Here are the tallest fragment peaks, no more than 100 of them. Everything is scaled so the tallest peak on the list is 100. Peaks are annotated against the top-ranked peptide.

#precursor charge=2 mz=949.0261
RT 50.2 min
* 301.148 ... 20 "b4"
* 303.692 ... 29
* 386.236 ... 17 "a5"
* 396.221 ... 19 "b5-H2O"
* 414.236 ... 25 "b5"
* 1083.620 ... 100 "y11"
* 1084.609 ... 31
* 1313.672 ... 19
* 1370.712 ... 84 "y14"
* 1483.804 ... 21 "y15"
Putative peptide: AGTAILGTEPTVAAGIDALR
Reliability: tentative
Measured neutral mass: 1896.038 Da

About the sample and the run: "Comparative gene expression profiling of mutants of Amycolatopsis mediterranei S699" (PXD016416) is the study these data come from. The sample under study is from Amycolatopsis mediterranei S699. Experimental condition: material: cells. The proteins had been digested by trypsin. Note that the instrument was Q Exactive.